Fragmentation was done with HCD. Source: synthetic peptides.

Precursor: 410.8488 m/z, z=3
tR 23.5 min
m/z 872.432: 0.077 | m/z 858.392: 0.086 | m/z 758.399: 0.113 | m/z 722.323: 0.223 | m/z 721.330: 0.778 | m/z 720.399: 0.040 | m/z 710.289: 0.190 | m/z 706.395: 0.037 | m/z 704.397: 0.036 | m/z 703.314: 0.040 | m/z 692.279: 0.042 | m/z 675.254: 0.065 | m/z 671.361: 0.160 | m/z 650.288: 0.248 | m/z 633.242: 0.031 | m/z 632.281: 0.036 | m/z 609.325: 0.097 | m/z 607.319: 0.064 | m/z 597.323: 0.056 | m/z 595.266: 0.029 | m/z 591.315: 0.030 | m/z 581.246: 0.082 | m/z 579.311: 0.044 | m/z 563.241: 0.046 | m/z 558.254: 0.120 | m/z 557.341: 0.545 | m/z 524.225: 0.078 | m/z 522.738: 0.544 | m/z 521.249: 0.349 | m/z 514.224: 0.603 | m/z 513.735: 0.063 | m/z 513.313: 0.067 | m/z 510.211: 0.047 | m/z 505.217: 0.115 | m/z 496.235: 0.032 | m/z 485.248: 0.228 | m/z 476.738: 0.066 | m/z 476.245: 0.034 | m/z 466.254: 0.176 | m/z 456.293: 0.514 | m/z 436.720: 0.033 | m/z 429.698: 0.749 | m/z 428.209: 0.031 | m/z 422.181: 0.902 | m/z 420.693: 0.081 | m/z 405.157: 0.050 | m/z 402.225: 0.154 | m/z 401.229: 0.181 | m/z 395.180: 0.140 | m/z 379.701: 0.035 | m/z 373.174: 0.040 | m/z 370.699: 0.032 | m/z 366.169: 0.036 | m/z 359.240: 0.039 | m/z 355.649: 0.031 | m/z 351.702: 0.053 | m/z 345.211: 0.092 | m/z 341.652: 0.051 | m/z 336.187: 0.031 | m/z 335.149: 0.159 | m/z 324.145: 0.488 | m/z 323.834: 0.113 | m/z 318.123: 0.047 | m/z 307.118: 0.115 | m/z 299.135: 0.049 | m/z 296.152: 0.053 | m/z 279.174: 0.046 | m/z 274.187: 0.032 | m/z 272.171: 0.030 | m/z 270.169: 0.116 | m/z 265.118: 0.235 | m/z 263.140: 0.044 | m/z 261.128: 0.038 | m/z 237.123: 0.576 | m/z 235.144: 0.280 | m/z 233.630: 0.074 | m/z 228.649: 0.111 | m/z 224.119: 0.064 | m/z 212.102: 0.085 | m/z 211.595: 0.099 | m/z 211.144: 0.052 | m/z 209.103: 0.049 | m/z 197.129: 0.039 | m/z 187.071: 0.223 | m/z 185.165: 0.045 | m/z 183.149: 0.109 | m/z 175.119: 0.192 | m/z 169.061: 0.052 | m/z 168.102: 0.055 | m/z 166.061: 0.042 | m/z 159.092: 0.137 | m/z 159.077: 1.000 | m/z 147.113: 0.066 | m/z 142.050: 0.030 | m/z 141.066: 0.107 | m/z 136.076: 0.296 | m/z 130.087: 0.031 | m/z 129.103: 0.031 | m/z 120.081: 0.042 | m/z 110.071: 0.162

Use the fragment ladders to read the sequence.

The precursor is at m/z 410.8488, its charge is 3+, and its neutral mass is 1229.525 Da.

y series | from C-terminus | start H2O + H+ (19.018):
y1 175.119: +156.101 = R
y2 335.149: +160.030 = C(+57.02)
y3 422.181: +87.032 = S
y4 521.249: +99.068 = V
y5 650.288: +129.039 = E
y6 721.330: +71.042 = A
y7 858.392: +137.062 = H
What remains between the final y ion and the whole peptide (MH+)? 372.14 = possibly W + W

b ladder from the N-terminus, baseline proton = 1.007:
b ion 187.071: +186.064 = a gap consistent with W, or A + D, or E + G
b ion 510.211: +323.140 = a gap consistent with H + W
b ion 581.246: +71.035 = A
b ion 710.289: +129.043 = E

Between the cleavages of b 187.071 and y 858.392, by the precursor mass: 186.08 = W

These steps get as far as (186.064 Da)WHAEVSC[Carbamidomethyl]R, leaving the gaps open.

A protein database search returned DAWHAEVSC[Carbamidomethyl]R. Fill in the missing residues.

186.064 = DA (calculated 186.064)
Calculated mass 1229.525 Da; observed 1229.525 Da.

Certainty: confident
Identified fragments:
Imm-H: 110.071
a2+: 159.077
Imm-W: 159.092
b2-H2O+: 169.061
y1+: 175.119
b2+: 187.071
HA internal: 209.103
y3++: 211.595
y4++: 261.128
WH-CO internal: 296.152
y2-NH3+: 318.123
WH internal: 324.145
y2+: 335.149
b6++: 355.649
AWH internal: 395.180
y3-NH3+: 405.157
y7-H2O++: 420.693
y3+: 422.181
y7++: 429.698
b4+: 510.211
y8-H2O++: 513.735
y8-NH3++: 514.224
y4+: 521.249
y8++: 522.738
WHAE internal: 524.225
y9++: 558.254
b5-H2O+: 563.241
b5+: 581.246
y5-H2O+: 632.281
y5+: 650.288
b6-H2O+: 692.279
y6-H2O+: 703.314
b6+: 710.289
y6+: 721.330
y7+: 858.392